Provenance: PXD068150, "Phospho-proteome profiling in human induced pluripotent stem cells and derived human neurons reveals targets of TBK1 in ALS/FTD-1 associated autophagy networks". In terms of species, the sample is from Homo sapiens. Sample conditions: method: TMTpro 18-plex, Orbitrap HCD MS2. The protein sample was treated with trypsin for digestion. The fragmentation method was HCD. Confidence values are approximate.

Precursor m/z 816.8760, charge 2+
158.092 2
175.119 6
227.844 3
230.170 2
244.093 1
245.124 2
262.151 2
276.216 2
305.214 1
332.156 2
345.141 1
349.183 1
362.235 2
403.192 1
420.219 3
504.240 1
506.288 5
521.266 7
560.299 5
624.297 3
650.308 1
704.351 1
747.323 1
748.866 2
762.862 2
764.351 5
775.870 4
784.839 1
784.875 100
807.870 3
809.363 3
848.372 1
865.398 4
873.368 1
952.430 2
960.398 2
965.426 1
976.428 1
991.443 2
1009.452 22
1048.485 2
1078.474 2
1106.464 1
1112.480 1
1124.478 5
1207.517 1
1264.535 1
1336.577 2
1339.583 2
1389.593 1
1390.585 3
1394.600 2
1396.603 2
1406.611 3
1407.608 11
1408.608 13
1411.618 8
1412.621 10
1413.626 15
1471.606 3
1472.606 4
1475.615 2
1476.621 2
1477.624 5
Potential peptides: {"(tmtpro)-GM(ox)DGSTNETASSR": "confident"}
Modifications: a TMTpro tag on the N-terminus and oxidation on M2
Molecular formula: C56[13C]7H106N18[15N]2O28S
Calculated monoisotopic mass: 1631.7382 Da
Precursor mass error: -0.4 ppm
Share of listed intensity explained: 62%
Bonds covered: 12 of 12
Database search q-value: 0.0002
From protein: RRP15-like protein (RRP15, Q9Y3B9)
Position in protein: 216-228
Stretches of unproven order: none
What each peak is: y1-NH3 at 158.092 | y1 at 175.119 | y2-NH3 at 245.124 | y2 at 262.151 | whole tag at 305.214 | y3-NH3 at 332.156 | TNE internal at 345.141 | y3 at 349.183 | b1 at 362.235 | y4-NH3 at 403.192 | y4 at 420.219 | y5-NH3 at 504.240 | y5 at 521.266 | b3-CH4SO at 560.299 | b3 at 624.297 | y6 at 650.308 | b5-CH4SO at 704.351 | y7-NH3 at 747.323 | y7 at 764.351 | p-CH4SO 2+ at 784.875 | p-H2O 2+ at 807.870 | y8-NH3 at 848.372 | y8 at 865.398 | y9 at 952.430 | b7-H2O at 965.426 | y10-H2O at 991.443 | y10 at 1009.452 | b8-CH4SO at 1048.485 | y11-H2O at 1106.464 | b8 at 1112.480 | y11 at 1124.478 | y12-CH4SO at 1207.517